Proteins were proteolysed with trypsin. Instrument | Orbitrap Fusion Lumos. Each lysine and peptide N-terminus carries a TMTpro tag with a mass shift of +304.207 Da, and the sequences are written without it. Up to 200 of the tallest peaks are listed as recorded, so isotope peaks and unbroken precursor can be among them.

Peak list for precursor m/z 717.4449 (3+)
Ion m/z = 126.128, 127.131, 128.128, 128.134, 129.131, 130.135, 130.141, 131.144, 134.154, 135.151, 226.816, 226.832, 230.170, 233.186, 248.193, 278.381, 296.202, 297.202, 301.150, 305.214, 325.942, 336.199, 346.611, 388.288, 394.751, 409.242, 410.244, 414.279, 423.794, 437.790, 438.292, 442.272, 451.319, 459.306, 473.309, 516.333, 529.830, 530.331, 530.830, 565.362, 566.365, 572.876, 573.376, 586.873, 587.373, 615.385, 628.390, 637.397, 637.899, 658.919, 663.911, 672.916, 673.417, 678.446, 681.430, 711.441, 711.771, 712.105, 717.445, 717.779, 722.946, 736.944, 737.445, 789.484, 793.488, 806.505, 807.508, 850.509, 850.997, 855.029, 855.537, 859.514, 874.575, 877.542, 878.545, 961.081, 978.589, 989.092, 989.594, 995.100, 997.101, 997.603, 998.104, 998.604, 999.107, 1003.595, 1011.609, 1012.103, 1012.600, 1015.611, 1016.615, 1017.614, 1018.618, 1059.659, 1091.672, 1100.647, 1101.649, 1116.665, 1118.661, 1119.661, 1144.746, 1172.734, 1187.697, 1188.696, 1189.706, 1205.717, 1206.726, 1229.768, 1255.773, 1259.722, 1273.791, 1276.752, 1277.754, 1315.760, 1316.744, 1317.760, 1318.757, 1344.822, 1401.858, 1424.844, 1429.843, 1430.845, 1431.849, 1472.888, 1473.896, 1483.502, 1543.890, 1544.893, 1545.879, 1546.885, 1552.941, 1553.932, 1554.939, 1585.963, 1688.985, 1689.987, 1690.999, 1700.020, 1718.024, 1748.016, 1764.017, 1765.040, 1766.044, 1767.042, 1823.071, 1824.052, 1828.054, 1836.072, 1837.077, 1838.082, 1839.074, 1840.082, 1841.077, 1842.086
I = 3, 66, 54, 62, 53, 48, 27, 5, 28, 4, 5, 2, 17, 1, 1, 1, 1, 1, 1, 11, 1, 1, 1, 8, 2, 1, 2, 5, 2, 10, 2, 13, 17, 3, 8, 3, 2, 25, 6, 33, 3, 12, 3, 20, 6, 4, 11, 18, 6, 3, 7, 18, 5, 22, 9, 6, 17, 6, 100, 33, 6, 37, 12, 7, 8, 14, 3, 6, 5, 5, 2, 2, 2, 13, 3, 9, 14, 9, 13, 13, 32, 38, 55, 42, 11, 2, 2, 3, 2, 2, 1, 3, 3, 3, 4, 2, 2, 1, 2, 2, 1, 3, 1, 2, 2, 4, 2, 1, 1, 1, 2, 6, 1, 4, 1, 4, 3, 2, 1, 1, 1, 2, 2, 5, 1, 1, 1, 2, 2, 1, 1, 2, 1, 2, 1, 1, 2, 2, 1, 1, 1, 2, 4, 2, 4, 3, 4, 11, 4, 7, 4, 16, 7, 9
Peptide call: HKANLTAQINK (0.99)
Bonds covered: 10 of 10; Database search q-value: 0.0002
Peaks accounted for: reporter (126.128), reporter (127.131), reporter (128.128), reporter (128.134), reporter (129.131), reporter (130.135), reporter (130.141), reporter (131.144), reporter (134.154), reporter (135.151), int TAQ (301.150), intact tag (305.214), a(1) (414.279), b(2)++ (437.790), b(2)++ M+1 (438.292), b(1) (442.272), y(1) (451.319), b(3)++ (473.309), b(4)++ (530.331), b(4)++ M+1 (530.830), y(2) (565.362), y(2) M+1 (566.365), b(5)++ (586.873), b(5)++ M+1 (587.373), b(6)-H2O++ (628.390), b(6)++ (637.397), b(6)++ M+1 (637.899), b(7)-H2O++ (663.911), b(7)++ (672.916), b(7)++ M+1 (673.417), y(3) (678.446), precursor-H2O+++ (711.441), precursor-NH3+++ (711.771), precursor-NH3+++ M+1 (712.105), precursor+++ (717.445), precursor+++ M+1 (717.779), b(8)++ (736.944), b(8)++ M+1 (737.445), y(4)-NH3 (789.484), b(9)++ (793.488), y(4) (806.505), y(4) M+1 (807.508), b(10)++ (850.509), y(10)++ (855.029), y(10)++ M+1 (855.537), b(2) (874.575), y(5) (877.542), y(5) M+1 (878.545), y(6) (978.589), b(4) (1059.659), y(7) (1091.672), a(5) (1144.746), b(5) (1172.734), y(8)-H2O (1187.697), y(8)-NH3 (1188.696), y(8)-NH3 M+1 (1189.706), y(8) (1205.717), y(8) M+1 (1206.726), b(6)-H2O (1255.773), y(9)-NH3 (1259.722), b(6) (1273.791), y(9) (1276.752), y(9) M+1 (1277.754), b(7) (1344.822), b(8) (1472.888), b(8) M+1 (1473.896), b(9) (1585.963), b(10) (1700.020)